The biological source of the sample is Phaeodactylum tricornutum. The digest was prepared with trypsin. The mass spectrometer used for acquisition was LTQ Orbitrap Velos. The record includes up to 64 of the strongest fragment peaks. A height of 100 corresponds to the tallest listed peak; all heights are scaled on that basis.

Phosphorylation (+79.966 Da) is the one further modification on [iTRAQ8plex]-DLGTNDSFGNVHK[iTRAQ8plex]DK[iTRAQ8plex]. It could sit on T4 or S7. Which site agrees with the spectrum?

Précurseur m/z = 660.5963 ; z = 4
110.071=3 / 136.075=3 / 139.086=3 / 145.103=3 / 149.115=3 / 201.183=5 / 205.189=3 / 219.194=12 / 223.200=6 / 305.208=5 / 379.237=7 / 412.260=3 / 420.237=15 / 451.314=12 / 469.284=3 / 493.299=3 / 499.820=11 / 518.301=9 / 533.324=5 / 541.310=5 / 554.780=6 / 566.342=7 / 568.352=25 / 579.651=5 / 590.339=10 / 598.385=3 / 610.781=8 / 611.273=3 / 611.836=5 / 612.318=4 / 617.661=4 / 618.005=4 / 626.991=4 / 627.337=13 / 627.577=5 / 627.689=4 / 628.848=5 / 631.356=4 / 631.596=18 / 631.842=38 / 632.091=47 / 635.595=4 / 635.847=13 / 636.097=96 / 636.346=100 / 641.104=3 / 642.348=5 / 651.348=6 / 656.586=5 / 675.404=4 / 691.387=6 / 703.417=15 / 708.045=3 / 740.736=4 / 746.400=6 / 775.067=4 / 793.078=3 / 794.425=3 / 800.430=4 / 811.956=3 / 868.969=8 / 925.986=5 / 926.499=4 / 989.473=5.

S7 is the site: [iTRAQ8plex]-DLGTNDS[Phospho]FGNVHK[iTRAQ8plex]DK[iTRAQ8plex]. Localization to S7 is in line with y10+++ at 612.318 and b4 at 691.387; localization to T4 is not.

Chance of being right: 0.98
Annotation: [(451.314, "y1"), (566.342, "y2"), (499.820, "y3++"), (568.352, "y4++"), (379.237, "y4+++"), (412.260, "y5+++"), (703.417, "y7++"), (469.284, "y7+++"), (518.301, "y8+++"), (612.318, "y10+++"), (420.237, "b1"), (533.324, "b2"), (590.339, "b3"), (691.387, "b4"), (868.969, "y10-H3PO4++"), (925.986, "y11-H3PO4++"), (989.473, "b7-H3PO4"), (636.097, "precursor-H3PO4++++"), (110.071, "H immonium"), (305.208, "cleaved tag"), (636.346, "precursor-H3PO4++++ M+1")]